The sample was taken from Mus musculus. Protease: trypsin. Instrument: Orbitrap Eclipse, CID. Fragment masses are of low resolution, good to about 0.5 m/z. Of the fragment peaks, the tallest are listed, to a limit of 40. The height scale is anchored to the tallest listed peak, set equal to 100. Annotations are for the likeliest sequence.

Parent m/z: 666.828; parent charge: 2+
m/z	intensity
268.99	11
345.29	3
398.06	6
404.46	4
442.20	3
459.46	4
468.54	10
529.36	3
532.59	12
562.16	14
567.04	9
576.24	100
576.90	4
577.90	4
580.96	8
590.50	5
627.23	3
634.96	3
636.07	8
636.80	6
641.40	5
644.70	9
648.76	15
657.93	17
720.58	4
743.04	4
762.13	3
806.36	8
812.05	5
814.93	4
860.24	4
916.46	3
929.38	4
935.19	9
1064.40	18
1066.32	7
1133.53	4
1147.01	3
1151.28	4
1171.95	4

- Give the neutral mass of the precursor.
  It is 1331.641 Da, since (m/z − 1.00728) × 2 gives that value.

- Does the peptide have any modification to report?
  Reportable modification: yes; a TMTpro tag on the N-terminus.

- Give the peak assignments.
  {"y(2)": 268.99, "y(3)": 398.06, "y(6)": 743.04, "y(8)": 929.38, "b(5)": 806.36, "b(6)": 935.19, "b(7)": 1064.40, "b(8)-18": 1133.53, "a(3)": 562.16, "p-18^2": 657.93}

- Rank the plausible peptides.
  [+304.2071]-VSVESEESY, probability 0.99

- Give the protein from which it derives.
  Sulfite oxidase, mitochondrial (Suox, Q8R086), residues 385 to 393.

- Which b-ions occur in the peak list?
  b5, b6 and b7.

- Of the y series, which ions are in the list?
  y2, y3, y6 and y8.